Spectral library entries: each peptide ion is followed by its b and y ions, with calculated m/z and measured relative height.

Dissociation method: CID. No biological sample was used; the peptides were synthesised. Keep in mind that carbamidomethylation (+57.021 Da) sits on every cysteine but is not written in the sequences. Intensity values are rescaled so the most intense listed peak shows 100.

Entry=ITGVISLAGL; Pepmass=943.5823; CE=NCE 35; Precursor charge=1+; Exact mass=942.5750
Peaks
[272.160,0.8] [b3] | [371.229,11.8] [b4] | [373.245,1.3] [y4] |
[460.277,12.3] [y5] | [484.313,16.6] [b5] | [571.345,35.2] [b6] |
[573.361,12.2] [y6] | [672.429,1.5] [y7] | [684.429,56.3] [b7] |
[729.451,8.8] [y8] | [755.466,100.0] [b8] | [812.488,55.5] [b9] |
[830.498,3.4] [y9]

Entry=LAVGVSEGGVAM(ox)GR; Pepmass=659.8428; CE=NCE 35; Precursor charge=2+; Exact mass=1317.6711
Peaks
[185.128,0.3] [b2] | [232.140,8.1] [y2] | [284.197,3.9] [b3] |
[332.166,0.1] [y7++] | [341.218,17.3] [b4] | [379.176,15.7] [y3] |
[440.203,27.0] [y9++] | [440.287,27.0] [b5] | [450.213,40.1] [y4] |
[489.737,1.8] [y10++] | [518.248,4.5] [y11++] | [527.319,6.3] [b6] |
[549.281,8.3] [y5] | [567.782,71.1] [y12++] | [603.301,4.0] [y13++] |
[606.303,20.4] [y6] | [663.324,1.9] [y7] | [713.383,8.6] [b8] |
[770.404,5.5] [b9] | [792.367,21.5] [y8] | [869.473,20.2] [b10] |
[879.399,100.0] [y9] | [940.510,10.3] [b11] | [978.467,8.7] [y10] |
[1035.489,26.0] [y11] | [1087.545,12.2] [b12] | [1134.557,2.9] [y12] |
[1144.567,1.2] [b13] | [1205.594,0.3] [y13]

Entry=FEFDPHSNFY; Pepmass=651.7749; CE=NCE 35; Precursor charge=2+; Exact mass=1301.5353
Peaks
[182.081,0.2] [y1] | [277.118,62.6] [b2] | [329.150,8.4] [y2] |
[334.145,0.3] [y5++] | [387.166,0.3] [b6++] | [424.187,11.9] [b3] |
[430.682,0.8] [b7++] | [440.185,0.2] [y7++] | [443.193,1.2] [y3] |
[487.704,7.9] [b8++] | [513.719,20.3] [y8++] | [530.225,4.9] [y4] |
[539.214,50.6] [b4] | [561.238,47.6] [b9++] | [578.241,2.5] [y9++] |
[636.266,0.6] [b5] | [667.283,6.7] [y5] | [764.336,84.0] [y6] |
[773.325,7.5] [b6] | [860.357,4.4] [b7] | [879.363,28.3] [y7] |
[974.400,16.2] [b8] | [1026.432,100.0] [y8] | [1121.469,20.8] [b9] |
[1155.474,2.9] [y9]

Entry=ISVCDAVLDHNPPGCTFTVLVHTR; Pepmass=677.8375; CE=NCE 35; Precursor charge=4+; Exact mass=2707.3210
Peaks
[201.123,2.3] [b2] | [207.116,0.1] [y3++] | [256.651,0.5] [y4++] |
[276.167,2.7] [y2] | [300.192,0.7] [b3] | [313.193,1.2] [y5++] |
[358.542,0.3] [y9+++] | [362.727,2.3] [y6++] | [413.226,9.4] [y3] |
[413.251,9.4] [y7++] | [460.222,1.2] [b4] | [463.243,1.1] [y12+++] |
[486.785,2.6] [y8++] | [495.594,10.0] [y13+++] | [512.294,14.9] [y4] |
[533.608,1.3] [y14+++] | [537.309,1.5] [y9++] | [555.766,2.7] [b10++] |
[575.249,2.1] [b5] | [579.295,8.3] [y15+++] | [612.788,12.8] [b11++] |
[617.637,5.2] [y16+++] | [625.378,15.2] [y5] | [646.286,3.0] [b6] |
[661.314,4.1] [b12++] | [688.355,3.6] [y18+++] | [709.840,0.7] [b13++] |
[712.034,0.1] [y19+++] | [724.446,5.9] [y6] | [738.351,2.8] [b14++] |
[745.355,6.8] [b7] | [799.909,6.1] [y14++] | [803.719,100.0] [y21+++] |
[818.366,2.6] [b15++] | [825.494,9.5] [y7] | [845.410,1.1] [b23+++] |
[858.439,1.0] [b8] | [868.438,4.6] [y15++] | [868.890,4.6] [b16++] |
[942.424,2.8] [b17++] | [972.562,2.2] [y8] | [973.466,3.3] [b9] |
[992.948,1.5] [b18++] | [1032.028,1.3] [y18++] | [1073.610,1.6] [y9] |
[1099.024,0.7] [b20++] | [1110.525,0.4] [b10] | [1125.060,0.4] [y20++] |
[1224.568,2.2] [b11] | [1233.641,0.2] [y10] | [1290.662,0.6] [y11] |
[1321.620,0.2] [b12] | [1475.695,0.1] [b14] | [1484.768,0.3] [y13] |
[1850.897,0.1] [y16]

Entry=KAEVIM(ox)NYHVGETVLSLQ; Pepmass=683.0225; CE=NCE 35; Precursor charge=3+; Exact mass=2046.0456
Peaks
[260.160,3.1] [y2] | [271.171,0.1] [b5++] | [329.182,0.3] [b3] |
[347.193,2.9] [y3] | [428.250,0.1] [b4] | [460.277,3.4] [y4] |
[483.242,0.3] [b8++] | [541.334,0.2] [b5] | [559.345,0.7] [y5] |
[601.305,1.6] [b10++] | [623.327,0.6] [y11++] | [629.816,1.1] [b11++] |
[660.393,1.4] [y6] | [688.370,0.1] [b6] | [694.337,0.7] [b12++] |
[744.861,1.0] [b13++] | [789.435,0.1] [y7] | [794.395,14.0] [b14++] |
[802.413,0.2] [b7] | [810.409,0.6] [y14++] | [846.457,0.5] [y8] |
[850.937,33.6] [b15++] | [859.943,0.3] [y15++] | [894.453,31.2] [b16++] |
[924.464,0.3] [y16++] | [945.525,0.3] [y9] | [950.995,100.0] [b17++] |
[959.983,1.6] [y17++] | [965.476,0.2] [b8] | [1082.584,0.1] [y10] |
[1102.535,0.2] [b9] | [1201.603,0.2] [b10] | [1245.647,0.1] [y11] |
[1258.625,0.1] [b11] | [1387.667,0.1] [b12]

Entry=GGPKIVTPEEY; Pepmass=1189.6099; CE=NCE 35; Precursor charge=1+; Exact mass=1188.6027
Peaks
[340.198,1.8] [b4] | [440.166,1.0] [y3] | [453.282,18.7] [b5] |
[537.219,7.6] [y4] | [552.350,35.8] [b6] | [638.267,8.4] [y5] |
[653.398,100.0] [b7] | [737.335,1.1] [y6] | [750.451,2.4] [b8] |
[850.419,4.1] [y7] | [879.493,13.3] [b9] | [978.514,2.0] [y8] |
[1008.536,60.8] [b10] | [1075.567,15.6] [y9] | [1132.589,1.2] [y10]

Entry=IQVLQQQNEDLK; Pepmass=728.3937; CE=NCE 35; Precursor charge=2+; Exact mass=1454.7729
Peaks
[242.150,36.5] [b2] | [260.197,10.7] [y2] | [341.218,52.4] [b3] |
[373.688,0.1] [y6++] | [375.224,15.2] [y3] | [454.302,20.9] [b4] |
[501.746,2.6] [y8++] | [504.266,13.4] [y4] | [558.288,2.5] [y9++] |
[582.361,23.0] [b5] | [607.822,25.0] [y10++] | [618.309,31.2] [y5] |
[671.852,11.7] [y11++] | [710.420,39.5] [b6] | [746.368,31.3] [y6] |
[838.478,16.1] [b7] | [874.427,72.1] [y7] | [952.521,7.3] [b8] |
[1002.485,84.8] [y8] | [1081.564,16.0] [b9] | [1115.569,98.2] [y9] |
[1196.591,25.0] [b10] | [1214.638,100.0] [y10] | [1309.675,21.2] [b11] |
[1342.696,0.3] [y11]

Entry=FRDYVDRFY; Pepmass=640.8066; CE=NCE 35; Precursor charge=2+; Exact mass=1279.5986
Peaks
[182.081,0.7] [y1] | [304.177,13.8] [b2] | [329.150,5.3] [y2] |
[341.171,0.4] [b5++] | [350.177,0.1] [y5++] | [398.685,0.4] [b6++] |
[419.204,27.2] [b3] | [431.708,0.2] [y6++] | [476.735,50.8] [b7++] |
[485.251,100.0] [y3] | [489.222,0.4] [y7++] | [550.270,10.0] [b8++] |
[567.272,3.6] [y8++] | [582.267,4.9] [b4] | [600.278,10.7] [y4] |
[681.336,15.3] [b5] | [699.346,15.7] [y5] | [796.362,95.5] [b6] |
[862.409,39.6] [y6] | [952.464,0.2] [b7] | [977.436,33.4] [y7] |
[1099.532,0.3] [b8]

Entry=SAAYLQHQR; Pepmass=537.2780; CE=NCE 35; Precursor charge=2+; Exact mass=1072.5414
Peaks
[159.076,3.9] [b2] | [175.119,5.4] [y1] | [230.114,16.9] [b3] |
[303.178,33.0] [y2] | [341.193,6.9] [y5++] | [386.193,0.4] [b7++] |
[393.177,18.7] [b4] | [422.725,60.5] [y6++] | [440.236,55.7] [y3] |
[450.222,1.5] [b8++] | [458.243,100.0] [y7++] | [493.762,13.3] [y8++] |
[506.261,16.6] [b5] | [568.295,69.4] [y4] | [634.320,5.6] [b6] |
[681.379,71.8] [y5] | [771.378,26.1] [b7] | [844.442,29.8] [y6] |
[899.437,14.8] [b8] | [915.480,14.7] [y7] | [986.517,0.1] [y8]